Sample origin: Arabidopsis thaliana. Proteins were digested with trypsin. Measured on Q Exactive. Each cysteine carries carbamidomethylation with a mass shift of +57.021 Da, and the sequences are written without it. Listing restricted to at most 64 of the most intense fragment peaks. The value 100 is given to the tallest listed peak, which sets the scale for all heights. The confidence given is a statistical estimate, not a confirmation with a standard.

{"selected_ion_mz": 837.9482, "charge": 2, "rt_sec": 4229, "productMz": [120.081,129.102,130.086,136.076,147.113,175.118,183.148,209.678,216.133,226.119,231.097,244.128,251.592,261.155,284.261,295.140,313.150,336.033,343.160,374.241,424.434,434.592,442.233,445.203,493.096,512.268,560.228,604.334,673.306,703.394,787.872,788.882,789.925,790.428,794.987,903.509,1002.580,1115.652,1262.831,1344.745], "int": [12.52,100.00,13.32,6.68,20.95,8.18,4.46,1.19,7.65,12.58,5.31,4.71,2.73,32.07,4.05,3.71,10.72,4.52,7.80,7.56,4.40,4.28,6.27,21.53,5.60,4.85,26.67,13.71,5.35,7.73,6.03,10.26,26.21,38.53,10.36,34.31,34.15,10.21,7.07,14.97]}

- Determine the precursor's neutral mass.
  1673.882 Da [(m/z − 1.00728) × 2].

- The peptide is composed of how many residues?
  15 amino acid residues.

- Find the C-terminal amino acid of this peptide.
  Lysine (K)

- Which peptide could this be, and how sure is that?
  DSKNDIVLSVTELNK - 99%

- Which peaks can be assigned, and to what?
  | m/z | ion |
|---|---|
| 147.11 | y(1) |
| 261.16 | y(2) |
| 374.24 | y(3) |
| 604.33 | y(5) |
| 703.39 | y(6) |
| 790.43 | y(7) |
| 903.51 | y(8) |
| 1002.58 | y(9) |
| 1115.65 | y(10) |
| 1344.75 | y(12) |
| 445.20 | b(4) |
| 560.23 | b(5) |
| 673.31 | b(6) |
| 129.10 | y(1)-18 |
| 130.09 | y(1)-17 |
| 244.13 | y(2)-17 |
| 313.15 | b(3)-18 |
| 216.13 | SK internal |
| 231.10 | TE internal |
| 343.16 | NDI internal |

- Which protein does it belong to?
  ATP synthase subunit gamma, mitochondrial (ATPC, Q96250), residues 158 to 172; the same sequence is also encoded elsewhere (other genes: 2).